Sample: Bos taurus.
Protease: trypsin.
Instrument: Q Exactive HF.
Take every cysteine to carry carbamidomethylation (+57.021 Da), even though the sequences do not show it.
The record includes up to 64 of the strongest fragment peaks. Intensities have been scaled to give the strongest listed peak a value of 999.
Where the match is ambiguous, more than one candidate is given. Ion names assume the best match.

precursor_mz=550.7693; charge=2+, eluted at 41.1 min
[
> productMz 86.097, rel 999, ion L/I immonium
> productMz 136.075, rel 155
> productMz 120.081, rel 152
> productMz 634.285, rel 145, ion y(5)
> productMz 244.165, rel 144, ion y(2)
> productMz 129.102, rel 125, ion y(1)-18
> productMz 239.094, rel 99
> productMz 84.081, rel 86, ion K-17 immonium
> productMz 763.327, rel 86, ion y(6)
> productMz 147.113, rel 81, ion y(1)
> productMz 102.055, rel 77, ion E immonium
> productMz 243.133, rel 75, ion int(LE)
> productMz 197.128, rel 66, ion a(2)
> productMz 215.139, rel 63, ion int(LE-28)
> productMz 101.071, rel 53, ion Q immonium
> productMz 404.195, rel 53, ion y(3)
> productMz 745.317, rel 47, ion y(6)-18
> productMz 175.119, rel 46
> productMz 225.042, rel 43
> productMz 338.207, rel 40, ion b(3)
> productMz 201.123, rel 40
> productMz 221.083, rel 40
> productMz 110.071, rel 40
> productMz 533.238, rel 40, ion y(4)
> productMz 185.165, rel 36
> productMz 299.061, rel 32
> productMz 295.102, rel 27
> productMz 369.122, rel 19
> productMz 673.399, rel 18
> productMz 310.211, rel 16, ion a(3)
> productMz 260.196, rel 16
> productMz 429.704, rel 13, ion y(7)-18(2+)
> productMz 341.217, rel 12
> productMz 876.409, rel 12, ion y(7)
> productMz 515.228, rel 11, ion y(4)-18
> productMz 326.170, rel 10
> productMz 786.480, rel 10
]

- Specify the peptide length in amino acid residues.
  9 residues in total.

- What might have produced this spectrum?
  {"(pyro)-QLLETECPK": "confident, 99%"}

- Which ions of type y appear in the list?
  y1, y2, y3, y4, y5, y6 and y7.

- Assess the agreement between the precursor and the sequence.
  Theory gives m/z 550.7683; the error is then +1.9 ppm.

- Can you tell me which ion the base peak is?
  Peak at m/z 86.097, assigned L/I immonium: the immonium ion of leucine or isoleucine.